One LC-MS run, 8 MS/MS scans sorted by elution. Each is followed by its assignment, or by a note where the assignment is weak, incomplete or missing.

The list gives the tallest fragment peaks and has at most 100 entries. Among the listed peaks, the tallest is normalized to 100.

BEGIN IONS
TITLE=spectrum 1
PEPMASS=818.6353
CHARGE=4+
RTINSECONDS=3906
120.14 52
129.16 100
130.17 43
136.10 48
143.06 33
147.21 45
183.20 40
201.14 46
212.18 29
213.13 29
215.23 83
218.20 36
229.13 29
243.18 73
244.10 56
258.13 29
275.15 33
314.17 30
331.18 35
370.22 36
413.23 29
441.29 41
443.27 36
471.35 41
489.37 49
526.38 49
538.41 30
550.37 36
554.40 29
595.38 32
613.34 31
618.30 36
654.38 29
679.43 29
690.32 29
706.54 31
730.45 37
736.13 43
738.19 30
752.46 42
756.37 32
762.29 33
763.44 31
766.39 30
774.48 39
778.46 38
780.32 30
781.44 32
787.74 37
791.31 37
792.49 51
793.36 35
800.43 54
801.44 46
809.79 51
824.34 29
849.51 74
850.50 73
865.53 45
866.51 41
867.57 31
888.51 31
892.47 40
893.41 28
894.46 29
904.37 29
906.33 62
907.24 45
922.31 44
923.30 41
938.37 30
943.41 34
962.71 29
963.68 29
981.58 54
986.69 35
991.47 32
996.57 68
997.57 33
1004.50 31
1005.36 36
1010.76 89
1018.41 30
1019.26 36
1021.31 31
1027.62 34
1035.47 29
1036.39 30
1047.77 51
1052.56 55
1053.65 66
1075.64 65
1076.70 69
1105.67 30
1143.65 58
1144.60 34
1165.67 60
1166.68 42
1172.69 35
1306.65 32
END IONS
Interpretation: IEAELDEKC[+57.0215]EEILDLLDNHVEAEDTEAK via the M+1 peak (99%)
Observed mass: 3270.512 Da (M+1 peak)
Order not fixed by the main ion series: I1-E2, L5-E7, K8-E10, E11-I12, L13-D14, L15-H19, E21-E26
Peak assignments: {"y1": 147.21, "a2": 215.23, "y2": 218.20, "b2": 243.18, "b3": 314.17, "b4": 443.27, "b5-H2O": 538.41, "y12^2+ or y18-H2O^3+": 679.43, "b12^2+": 730.45, "y14^2+": 792.49, "b7": 800.43, "y21^3+": 824.34, "y8": 892.47, "y8 isotope": 893.41, "y9": 991.47, "y18^2+": 1027.62}

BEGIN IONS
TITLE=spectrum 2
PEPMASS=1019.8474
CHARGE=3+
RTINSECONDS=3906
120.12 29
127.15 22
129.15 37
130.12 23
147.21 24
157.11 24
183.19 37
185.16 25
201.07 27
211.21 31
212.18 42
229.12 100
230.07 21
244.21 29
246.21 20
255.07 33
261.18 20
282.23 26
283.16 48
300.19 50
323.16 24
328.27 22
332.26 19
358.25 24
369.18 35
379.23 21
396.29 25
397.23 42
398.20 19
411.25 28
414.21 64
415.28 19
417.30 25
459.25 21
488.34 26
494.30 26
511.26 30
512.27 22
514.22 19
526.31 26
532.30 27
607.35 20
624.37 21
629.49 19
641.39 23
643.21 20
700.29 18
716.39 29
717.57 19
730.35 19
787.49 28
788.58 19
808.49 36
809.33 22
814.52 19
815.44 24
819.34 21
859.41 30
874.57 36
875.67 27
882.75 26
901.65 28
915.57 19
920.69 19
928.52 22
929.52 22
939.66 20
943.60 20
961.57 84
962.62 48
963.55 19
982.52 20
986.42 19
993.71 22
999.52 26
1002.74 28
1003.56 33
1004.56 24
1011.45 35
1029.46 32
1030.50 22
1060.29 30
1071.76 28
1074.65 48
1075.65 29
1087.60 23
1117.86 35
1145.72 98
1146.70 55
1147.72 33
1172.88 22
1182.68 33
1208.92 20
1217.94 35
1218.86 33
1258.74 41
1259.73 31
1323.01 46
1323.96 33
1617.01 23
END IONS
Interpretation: [+57.0215]-NGANPLAEDDTGETPLFIAISSGNKEIVK (50%)
Observed mass: 3056.520 Da
Peak assignments: {"Imm-F": 120.12, "y1-H2O": 129.15, "y1": 147.21, "a2": 201.07, "b2": 229.12, "y2": 246.21, "b3-H2O": 282.23, "b3-NH3": 283.16, "b3": 300.19, "b4-H2O": 396.29, "b4-NH3": 397.23, "b4": 414.21, "b4 isotope": 415.28, "y4": 488.34, "b5": 511.26, "b6-NH3": 607.35, "b6": 624.37, "y6": 730.35, "y7": 787.49, "y15^2+": 808.49, "y16^2+": 859.41, "y8": 874.57, "y9": 961.57, "y9 isotope": 962.62, "y19-H2O^2+": 993.71, "y19^2+": 1002.74, "y20^2+": 1060.29, "y10": 1074.65, "y10 isotope": 1075.65, "y21^2+": 1117.86, "y11": 1145.72, "y11 isotope": 1146.70, "y23^2+": 1217.94, "y12": 1258.74, "y12 isotope": 1259.73, "y25^2+": 1323.01}

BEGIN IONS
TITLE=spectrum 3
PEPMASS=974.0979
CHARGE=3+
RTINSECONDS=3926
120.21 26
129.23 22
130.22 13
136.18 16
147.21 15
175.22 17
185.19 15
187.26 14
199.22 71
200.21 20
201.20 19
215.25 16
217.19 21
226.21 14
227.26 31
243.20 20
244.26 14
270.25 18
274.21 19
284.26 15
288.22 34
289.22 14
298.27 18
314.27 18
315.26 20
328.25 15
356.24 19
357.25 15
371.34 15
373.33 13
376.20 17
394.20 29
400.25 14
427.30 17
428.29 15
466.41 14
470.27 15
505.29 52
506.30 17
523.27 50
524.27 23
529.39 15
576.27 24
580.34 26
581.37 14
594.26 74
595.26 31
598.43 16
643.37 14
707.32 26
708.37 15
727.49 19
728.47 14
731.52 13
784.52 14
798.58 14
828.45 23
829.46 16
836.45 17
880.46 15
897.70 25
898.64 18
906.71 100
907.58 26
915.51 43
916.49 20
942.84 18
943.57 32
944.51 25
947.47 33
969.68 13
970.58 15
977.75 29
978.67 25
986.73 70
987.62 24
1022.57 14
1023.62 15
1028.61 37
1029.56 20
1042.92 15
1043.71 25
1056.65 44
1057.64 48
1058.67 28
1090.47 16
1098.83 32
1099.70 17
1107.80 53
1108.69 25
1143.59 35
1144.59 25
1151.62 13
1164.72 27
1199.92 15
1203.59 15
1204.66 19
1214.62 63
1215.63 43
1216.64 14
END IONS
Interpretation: C[+39.9949]YSEAIELC[+57.0215]PEENKADLSTFYQNR (70%)
Observed mass: 2919.272 Da
Peak assignments: {"Imm-F": 120.21, "Imm-Y": 136.18, "y1": 175.22, "b3-H2O": 376.20, "b3": 394.20, "y3-NH3": 400.25, "b4": 523.27, "b4 isotope": 524.27, "b5-H2O": 576.27, "y4": 580.34, "b5": 594.26, "b5 isotope": 595.26, "b6": 707.32, "b6 isotope": 708.37, "y5": 727.49, "y6": 828.45, "b7": 836.45, "y15^2+": 906.71, "y7": 915.51, "y7 isotope": 916.49, "y16^2+": 986.73, "y8": 1028.61, "y8 isotope": 1029.56, "y18^2+": 1107.80, "y9": 1143.59, "y9 isotope": 1144.59, "y20^2+": 1199.92, "y10": 1214.62, "y10 isotope": 1215.63}

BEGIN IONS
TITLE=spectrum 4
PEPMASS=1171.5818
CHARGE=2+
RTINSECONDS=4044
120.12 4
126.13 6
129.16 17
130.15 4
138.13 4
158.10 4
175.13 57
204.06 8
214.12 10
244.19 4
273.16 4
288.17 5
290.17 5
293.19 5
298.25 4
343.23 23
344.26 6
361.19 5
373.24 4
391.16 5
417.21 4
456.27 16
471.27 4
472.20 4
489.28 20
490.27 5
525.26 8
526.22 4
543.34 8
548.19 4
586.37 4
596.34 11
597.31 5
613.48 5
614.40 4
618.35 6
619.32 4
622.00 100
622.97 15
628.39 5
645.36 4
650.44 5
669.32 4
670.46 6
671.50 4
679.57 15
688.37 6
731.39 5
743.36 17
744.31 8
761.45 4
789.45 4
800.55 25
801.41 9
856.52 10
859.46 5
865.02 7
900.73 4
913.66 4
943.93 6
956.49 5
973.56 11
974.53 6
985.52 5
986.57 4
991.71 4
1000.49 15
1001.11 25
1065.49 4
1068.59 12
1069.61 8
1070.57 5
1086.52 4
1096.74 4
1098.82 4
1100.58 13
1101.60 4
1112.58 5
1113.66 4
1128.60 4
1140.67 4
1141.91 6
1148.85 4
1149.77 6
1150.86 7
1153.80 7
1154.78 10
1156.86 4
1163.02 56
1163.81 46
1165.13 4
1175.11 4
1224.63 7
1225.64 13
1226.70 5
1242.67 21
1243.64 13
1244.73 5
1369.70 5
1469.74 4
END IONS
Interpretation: [+57.0215]-VGELSAELEDLRNQLEQADR (75%)
Observed mass: 2341.149 Da
Peak assignments: {"a1": 129.16, "y1-NH3": 158.10, "y1": 175.13, "b2": 214.12, "y2-NH3": 273.16, "y2": 290.17, "b3": 343.23, "y3": 361.19, "b4": 456.27, "y4-H2O": 471.27, "y4": 489.28, "y4 isotope": 490.27, "b5-H2O": 525.26, "b5": 543.34, "a6": 586.37, "b6-H2O": 596.34, "b6-H2O isotope": 597.31, "y5": 618.35, "y10^2+": 622.00, "y11^2+": 679.57, "y6": 731.39, "b7": 743.36, "b7 isotope": 744.31, "y13^2+": 800.55, "b8": 856.52, "y7": 859.46, "y8-NH3": 956.49, "y8": 973.56, "y8 isotope": 974.53, "b9": 985.52, "y17^2+": 1000.49, "b10": 1100.58, "b10 isotope": 1101.60, "y9-NH3": 1112.58, "y9-NH3 isotope": 1113.66, "parent-H2O^2+": 1163.02, "y10-H2O": 1224.63, "y10-NH3": 1225.64, "y10-NH3 isotope": 1226.70, "y10": 1242.67, "y10 isotope": 1243.64, "b12": 1369.70, "y12-NH3": 1469.74}

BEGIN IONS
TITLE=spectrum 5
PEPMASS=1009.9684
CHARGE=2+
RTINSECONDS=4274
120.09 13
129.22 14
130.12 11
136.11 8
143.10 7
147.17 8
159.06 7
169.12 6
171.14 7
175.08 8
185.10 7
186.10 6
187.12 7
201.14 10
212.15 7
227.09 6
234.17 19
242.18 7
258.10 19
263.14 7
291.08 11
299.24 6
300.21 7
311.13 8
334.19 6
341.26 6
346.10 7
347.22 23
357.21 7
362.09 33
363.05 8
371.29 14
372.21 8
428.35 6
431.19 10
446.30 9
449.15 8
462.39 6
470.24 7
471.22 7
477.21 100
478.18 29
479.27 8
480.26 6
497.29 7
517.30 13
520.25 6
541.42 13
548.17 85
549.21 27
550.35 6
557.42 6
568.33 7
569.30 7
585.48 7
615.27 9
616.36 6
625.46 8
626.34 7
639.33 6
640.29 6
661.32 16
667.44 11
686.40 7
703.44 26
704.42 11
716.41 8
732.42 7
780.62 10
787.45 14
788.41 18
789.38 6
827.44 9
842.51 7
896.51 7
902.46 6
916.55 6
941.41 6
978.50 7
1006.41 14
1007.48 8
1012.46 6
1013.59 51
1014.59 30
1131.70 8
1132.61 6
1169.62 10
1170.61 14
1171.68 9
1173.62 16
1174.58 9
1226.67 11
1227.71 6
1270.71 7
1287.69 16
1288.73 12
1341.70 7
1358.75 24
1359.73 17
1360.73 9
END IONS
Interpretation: C[+39.9949]FADAIANC[+57.0215]PNVGEAVLSK (75%)
Observed mass: 2017.922 Da
Peak assignments: {"Imm-F": 120.09, "y1-H2O": 129.22, "y1": 147.17, "y2": 234.17, "a2": 263.14, "b2": 291.08, "a3": 334.19, "y3": 347.22, "b3": 362.09, "b3 isotope": 363.05, "y4-H2O": 428.35, "y4": 446.30, "a4": 449.15, "b4": 477.21, "b4 isotope": 478.18, "y5": 517.30, "a5": 520.25, "b5": 548.17, "b5 isotope": 549.21, "b6": 661.32, "y7-NH3": 686.40, "y7": 703.44, "y7 isotope": 704.42, "b7": 732.42, "y9": 916.55, "b9": 1006.41, "b9 isotope": 1007.48, "y10": 1013.59, "y10 isotope": 1014.59, "y11": 1173.62, "y11 isotope": 1174.58, "y12-NH3": 1270.71, "y12": 1287.69, "y12 isotope": 1288.73, "y13-NH3": 1341.70, "y13": 1358.75, "y13 isotope": 1359.73}

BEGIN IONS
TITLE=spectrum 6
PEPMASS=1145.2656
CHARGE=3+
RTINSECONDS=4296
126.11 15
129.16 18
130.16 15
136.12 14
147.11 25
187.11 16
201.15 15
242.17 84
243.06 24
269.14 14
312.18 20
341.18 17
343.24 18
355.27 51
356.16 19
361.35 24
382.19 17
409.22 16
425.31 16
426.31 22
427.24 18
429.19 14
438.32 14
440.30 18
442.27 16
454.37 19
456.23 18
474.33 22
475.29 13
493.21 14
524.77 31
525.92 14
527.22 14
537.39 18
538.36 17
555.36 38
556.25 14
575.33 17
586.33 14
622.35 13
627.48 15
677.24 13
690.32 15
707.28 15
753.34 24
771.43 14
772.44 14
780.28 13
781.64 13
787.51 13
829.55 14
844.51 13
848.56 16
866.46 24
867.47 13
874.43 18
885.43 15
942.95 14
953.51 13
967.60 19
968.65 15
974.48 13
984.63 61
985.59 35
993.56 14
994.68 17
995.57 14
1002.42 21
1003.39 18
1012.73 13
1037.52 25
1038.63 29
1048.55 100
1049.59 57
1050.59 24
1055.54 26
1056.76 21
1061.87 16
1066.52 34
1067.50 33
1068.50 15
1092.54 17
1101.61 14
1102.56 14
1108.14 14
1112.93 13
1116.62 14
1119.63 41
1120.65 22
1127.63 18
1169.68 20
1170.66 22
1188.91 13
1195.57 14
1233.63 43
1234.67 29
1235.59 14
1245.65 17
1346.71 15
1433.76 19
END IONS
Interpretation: LQLVTPTLQTTSSGELESLSLNAPNM[+15.9949]DTLTIK via the M+2 peak (98%)
Observed mass: 3432.775 Da (M+2 peak)
Order not fixed by the main ion series: L1-Q2, P6-L8, T10-L19, P24-M26, T30-I31
Peak assignments: {"y1-H2O": 129.16, "y1": 147.11, "b2": 242.17, "y3-H2O": 343.24, "b3": 355.27, "y3": 361.35, "a4": 426.31, "b4": 454.37, "y4": 474.33, "y9^2+": 524.77, "b5-H2O": 537.39, "b5": 555.36, "b5 isotope": 556.25, "y5": 575.33, "y6": 690.32, "b8-H2O": 848.56, "b8": 866.46, "b8 isotope": 867.47, "b9": 994.68, "y9": 1048.55, "y9 isotope": 1049.59, "y10-H2O": 1101.61, "y10": 1119.63, "y10 isotope": 1120.65, "y11": 1233.63, "y11 isotope": 1234.67, "y12": 1346.71, "y13": 1433.76}

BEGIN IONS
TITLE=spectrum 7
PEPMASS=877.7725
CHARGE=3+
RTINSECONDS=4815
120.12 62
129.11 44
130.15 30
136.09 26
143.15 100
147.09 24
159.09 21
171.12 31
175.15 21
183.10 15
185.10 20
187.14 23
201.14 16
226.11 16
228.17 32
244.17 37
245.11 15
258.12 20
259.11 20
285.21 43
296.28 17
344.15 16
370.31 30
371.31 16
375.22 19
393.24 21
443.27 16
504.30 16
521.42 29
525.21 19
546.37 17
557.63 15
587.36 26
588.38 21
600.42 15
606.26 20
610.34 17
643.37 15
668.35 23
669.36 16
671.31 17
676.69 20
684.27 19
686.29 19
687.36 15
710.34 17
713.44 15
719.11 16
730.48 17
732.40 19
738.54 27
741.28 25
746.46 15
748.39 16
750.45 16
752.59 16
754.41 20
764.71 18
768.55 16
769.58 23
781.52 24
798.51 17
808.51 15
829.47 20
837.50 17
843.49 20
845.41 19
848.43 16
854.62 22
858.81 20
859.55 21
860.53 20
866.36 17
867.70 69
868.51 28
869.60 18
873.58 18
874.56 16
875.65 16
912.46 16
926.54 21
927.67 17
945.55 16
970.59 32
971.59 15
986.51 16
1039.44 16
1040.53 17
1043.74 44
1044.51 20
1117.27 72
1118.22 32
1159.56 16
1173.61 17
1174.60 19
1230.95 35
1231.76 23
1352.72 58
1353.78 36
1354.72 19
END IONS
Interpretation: GIGGIFFDDLDKPSEEELFQFVK via the M+1 peak (99%)
Observed mass: 2630.296 Da (M+1 peak)
Order not fixed by the main ion series: G1-I2, F7-D8, D9-L10, D11-K12, P13-E15, F21-V22
Peak assignments: {"Imm-F": 120.12, "y1-H2O": 129.11, "a2": 143.15, "y1": 147.09, "b2": 171.12, "b3": 228.17, "b4": 285.21, "a5": 370.31, "y3": 393.24, "y4-NH3": 504.30, "y4": 521.42, "y5": 668.35, "y6": 781.52, "y13^2+": 798.51, "y15^2+": 912.46, "y8": 1039.44, "y17^2+": 1043.74, "y18^2+": 1117.27, "y19^2+": 1173.61, "y21^2+": 1230.95, "y11": 1352.72, "y11 isotope": 1353.78}

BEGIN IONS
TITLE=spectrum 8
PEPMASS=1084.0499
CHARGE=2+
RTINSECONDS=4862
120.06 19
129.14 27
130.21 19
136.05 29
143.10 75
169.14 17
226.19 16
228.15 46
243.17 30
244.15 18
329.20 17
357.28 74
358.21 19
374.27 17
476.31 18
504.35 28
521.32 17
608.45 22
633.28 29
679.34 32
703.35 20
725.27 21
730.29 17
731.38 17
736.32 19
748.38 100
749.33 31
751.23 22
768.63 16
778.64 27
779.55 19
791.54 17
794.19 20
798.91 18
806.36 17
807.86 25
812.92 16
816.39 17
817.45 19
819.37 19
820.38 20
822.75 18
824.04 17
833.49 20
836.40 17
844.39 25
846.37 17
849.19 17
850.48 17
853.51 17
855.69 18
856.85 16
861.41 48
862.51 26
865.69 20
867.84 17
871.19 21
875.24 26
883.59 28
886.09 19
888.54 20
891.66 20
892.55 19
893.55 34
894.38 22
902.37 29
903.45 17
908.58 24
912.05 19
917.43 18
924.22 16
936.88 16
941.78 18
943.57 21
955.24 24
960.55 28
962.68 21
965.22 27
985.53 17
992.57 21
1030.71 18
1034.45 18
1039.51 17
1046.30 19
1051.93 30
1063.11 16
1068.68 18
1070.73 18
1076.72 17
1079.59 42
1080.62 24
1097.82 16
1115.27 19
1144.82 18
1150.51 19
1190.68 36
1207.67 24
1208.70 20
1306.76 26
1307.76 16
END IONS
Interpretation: [+57.0215]-IGEFEDLVQSVDVASFNKL (75%)
Observed mass: 2166.085 Da
Peak assignments: {"Imm-F": 120.06, "a1": 143.10, "b2": 228.15, "a3": 329.20, "b3": 357.28, "b3 isotope": 358.21, "y3": 374.27, "a4": 476.31, "b4 or y4-NH3": 504.35, "y4": 521.32, "y5": 608.45, "b5": 633.28, "y6": 679.34, "b6-H2O": 730.29, "b6": 748.38, "b6 isotope": 749.33, "y7": 778.64, "a7": 833.49, "b7": 861.41, "b7 isotope": 862.51, "y8": 893.55, "y8 isotope": 894.38, "b8": 960.55, "y9": 992.57, "y10": 1079.59, "y10 isotope": 1080.62, "y11-NH3": 1190.68, "y11": 1207.67, "y11 isotope": 1208.70, "y12": 1306.76, "y12 isotope": 1307.76}

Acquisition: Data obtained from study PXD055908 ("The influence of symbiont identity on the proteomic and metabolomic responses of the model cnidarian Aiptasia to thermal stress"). The specimen is from Exaiptasia diaphana. Host fraction separated from symbionts by centrifugation, freeze-dried; proteins from metabolite-extraction pellet by filter-aided prep (SDC, reduction, alkylation, trypsin), C18 desalting; nanoLC C18 gradient, Orbitrap Fusion Lumos DDA top-20 HCD, ion-trap MS2. Sample details: material: host tissue fraction (symbionts removed). The digestion used trypsin. MS/MS on Orbitrap Fusion Lumos, fragmentation by HCD. The fragment scans are low resolution (about ±0.5 m/z).